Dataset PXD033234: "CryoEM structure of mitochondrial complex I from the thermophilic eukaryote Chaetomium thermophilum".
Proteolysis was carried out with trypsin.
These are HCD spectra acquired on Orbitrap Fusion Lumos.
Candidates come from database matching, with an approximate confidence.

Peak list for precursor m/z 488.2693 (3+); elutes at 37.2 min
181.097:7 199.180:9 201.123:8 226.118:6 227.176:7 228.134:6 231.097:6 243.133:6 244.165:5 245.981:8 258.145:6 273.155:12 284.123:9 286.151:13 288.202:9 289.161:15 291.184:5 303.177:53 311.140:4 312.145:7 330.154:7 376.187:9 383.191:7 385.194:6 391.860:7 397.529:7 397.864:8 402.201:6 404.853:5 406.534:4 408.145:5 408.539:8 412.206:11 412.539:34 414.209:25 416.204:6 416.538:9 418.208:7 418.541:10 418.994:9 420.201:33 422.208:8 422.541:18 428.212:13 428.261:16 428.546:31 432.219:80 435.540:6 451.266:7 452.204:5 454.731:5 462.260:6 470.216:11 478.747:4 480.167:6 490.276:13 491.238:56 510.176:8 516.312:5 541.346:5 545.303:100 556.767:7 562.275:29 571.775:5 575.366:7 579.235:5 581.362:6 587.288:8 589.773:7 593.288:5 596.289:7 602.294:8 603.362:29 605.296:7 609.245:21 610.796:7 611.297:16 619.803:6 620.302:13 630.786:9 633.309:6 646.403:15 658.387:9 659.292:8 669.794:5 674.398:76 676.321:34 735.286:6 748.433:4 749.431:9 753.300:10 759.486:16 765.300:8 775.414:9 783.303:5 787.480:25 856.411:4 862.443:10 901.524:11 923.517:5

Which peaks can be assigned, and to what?
674.398 -> b(6), 491.238 -> y(5), 676.321 -> y(7), 420.201 -> y(4), 603.362 -> b(5), 562.275 -> y(6), 787.480 -> b(7), 759.486 -> a(7), 646.403 -> a(6), 289.161 -> y(3), 490.276 -> b(4), 901.524 -> b(8), 422.208 -> y(9)-NH3 2+, 659.292 -> y(7)-NH3, 575.366 -> a(5), 451.266 -> b(8) 2+

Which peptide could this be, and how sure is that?
RYLGLALNAAMGGR
Match confidence: 0.99